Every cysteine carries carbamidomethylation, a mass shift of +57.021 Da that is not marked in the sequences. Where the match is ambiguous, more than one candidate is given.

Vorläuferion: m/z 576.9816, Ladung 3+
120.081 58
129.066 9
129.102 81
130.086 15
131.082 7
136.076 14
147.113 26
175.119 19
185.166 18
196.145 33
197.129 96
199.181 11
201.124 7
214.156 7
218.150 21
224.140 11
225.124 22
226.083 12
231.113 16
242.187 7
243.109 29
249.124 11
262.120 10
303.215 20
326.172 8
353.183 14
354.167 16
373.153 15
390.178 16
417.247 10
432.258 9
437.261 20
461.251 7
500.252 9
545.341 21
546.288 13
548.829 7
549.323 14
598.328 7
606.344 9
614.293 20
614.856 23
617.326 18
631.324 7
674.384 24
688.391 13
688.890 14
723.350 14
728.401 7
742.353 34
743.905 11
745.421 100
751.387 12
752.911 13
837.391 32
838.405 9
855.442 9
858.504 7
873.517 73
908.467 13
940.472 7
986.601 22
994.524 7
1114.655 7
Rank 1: (-17.03)-QLEFNQIKAEIERK
Reliability: almost certain
Chemical formula: C77H125N21O24; Share of listed intensity explained: 64%; Bonds covered: 12 of 13; Observed mass: 1727.923 Da; Stretches of unproven order: Q1-L2
Fragment matches:
y6	745.421
a2	197.129
y1-H2O	129.102
y7	873.517
immonium F	120.081
internal NQ	243.109
y1	147.113
y5	674.384
y10(2+)	614.856
b2	225.124
y8	986.601
y4	545.341
y7(2+)	437.261
y2	303.215
internal FNQ	390.178
b3	354.167
y1-NH3	130.086
y11(2+) 13C	688.890
y9-NH3(2+)	549.323
y11(2+)	688.391
y12(2+)	752.911
y12-H2O(2+)	743.905
internal FN	262.120
y3	432.258
b7-H2O	838.405
y10-NH3(2+)	606.344
a3	326.172
y9-H2O(2+)	548.829
internal IK	242.187
y6-NH3	728.401
y9	1114.655

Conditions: The material is from Homo sapiens. The sample: clinical group: histologically normal; time: fetal; material: heart; extract: basic reversed-phase peptide fractionation; method: basic reversed-phase fractionation, LTQ Orbitrap Elite; fraction: 02. Note that fragmentation was by HCD.